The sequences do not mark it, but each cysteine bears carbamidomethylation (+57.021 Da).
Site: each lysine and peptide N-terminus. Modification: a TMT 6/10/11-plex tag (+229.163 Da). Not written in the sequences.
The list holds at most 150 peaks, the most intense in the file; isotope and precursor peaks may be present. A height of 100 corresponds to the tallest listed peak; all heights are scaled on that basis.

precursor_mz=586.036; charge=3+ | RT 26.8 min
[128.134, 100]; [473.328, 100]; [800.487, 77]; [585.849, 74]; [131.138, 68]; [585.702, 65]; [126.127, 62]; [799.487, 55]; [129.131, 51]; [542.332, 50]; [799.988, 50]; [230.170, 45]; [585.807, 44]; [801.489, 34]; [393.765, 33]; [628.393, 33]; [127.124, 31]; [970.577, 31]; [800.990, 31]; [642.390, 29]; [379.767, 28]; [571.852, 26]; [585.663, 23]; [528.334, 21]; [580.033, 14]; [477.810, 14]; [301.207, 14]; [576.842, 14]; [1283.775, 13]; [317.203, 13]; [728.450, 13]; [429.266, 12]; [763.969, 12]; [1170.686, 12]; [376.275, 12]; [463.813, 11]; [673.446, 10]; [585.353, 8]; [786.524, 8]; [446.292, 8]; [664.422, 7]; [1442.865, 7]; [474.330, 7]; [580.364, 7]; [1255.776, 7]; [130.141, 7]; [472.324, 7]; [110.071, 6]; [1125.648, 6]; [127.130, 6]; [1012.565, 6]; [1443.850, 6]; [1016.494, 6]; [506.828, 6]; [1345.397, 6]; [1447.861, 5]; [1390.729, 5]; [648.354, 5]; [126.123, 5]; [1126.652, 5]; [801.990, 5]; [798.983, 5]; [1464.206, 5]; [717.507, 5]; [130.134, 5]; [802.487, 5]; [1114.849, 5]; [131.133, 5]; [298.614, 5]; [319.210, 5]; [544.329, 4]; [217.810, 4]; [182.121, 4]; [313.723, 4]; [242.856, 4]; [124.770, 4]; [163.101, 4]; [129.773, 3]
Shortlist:
1. AQKPAESIPK [0.99]
PTMs: only the fixed ones; Chemical formula: C71[13C]12H141N16[15N]3O21; Calculated mass: 1755.0863 Da; Bonds covered: 8 of 9; Protein's organism: Felis catus; Neutral mass: 1755.086 Da; Order taken from the database: P4-A5
Fragment matches:
376.275 → y1
473.328 → y2
673.446 → y4
970.577 → y7
664.422 → y8++
728.450 → y9++
301.207 → b1
429.266 → b2
786.524 → b3
393.765 → b3++
477.810 → b5++
542.332 → b6++
1170.686 → b7
1283.775 → b8
642.390 → b8++
576.842 → b7-H2O++
1255.776 → a8
580.033 → precursor-H2O+++
230.170 → cleaved tag
126.123 → reporter
126.127 → reporter
127.124 → reporter
127.130 → reporter
128.134 → reporter
129.131 → reporter
130.134 → reporter
130.141 → reporter
131.133 → reporter
131.138 → reporter
474.330 → y2 iso1
580.364 → precursor-H2O+++ iso1

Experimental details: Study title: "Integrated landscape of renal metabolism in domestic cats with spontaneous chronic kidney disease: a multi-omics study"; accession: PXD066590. Sample origin: Felis catus. The sample: material: kidney medulla. Digestion: trypsin. Instrument: Orbitrap Fusion Lumos.